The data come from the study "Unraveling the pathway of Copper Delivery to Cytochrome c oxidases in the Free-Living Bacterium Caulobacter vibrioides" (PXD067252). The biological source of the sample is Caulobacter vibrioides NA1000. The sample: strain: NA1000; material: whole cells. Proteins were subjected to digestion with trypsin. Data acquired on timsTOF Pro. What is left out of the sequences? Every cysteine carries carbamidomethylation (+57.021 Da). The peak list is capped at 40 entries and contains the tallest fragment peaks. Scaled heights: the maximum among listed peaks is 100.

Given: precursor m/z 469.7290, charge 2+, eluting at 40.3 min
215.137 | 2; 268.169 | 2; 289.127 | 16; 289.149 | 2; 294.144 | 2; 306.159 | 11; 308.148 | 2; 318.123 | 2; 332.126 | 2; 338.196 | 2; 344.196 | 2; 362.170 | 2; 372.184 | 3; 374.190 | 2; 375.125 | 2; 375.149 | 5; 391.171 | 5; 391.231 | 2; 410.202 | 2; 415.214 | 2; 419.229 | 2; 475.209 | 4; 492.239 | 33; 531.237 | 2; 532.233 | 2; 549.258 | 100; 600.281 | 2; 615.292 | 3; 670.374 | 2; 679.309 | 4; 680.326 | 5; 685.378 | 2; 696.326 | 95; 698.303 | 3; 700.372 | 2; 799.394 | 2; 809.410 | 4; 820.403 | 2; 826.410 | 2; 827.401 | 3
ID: ELFGWMR - secure
Modifications: none
Chemical formula: C44H63N11O10S
Monoisotopic mass: 937.4480 Da
Protein: Phosphogluconate dehydratase (edd, A0A0H3CB86)
Position in protein: 582-588
Protein's organism: Caulobacter vibrioides
Precursor neutral mass: 937.443 Da
Order taken from the database: M6-R7
Peaks accounted for: 549.258 -> y4; 696.326 -> y5; 492.239 -> y3; 306.159 -> y2; 375.149 -> int GWM; 475.209 -> y3-NH3; 809.410 -> y6; 615.292 -> b5-H2O; 532.233 -> y4-NH3; 215.137 -> a2; 318.123 -> int WM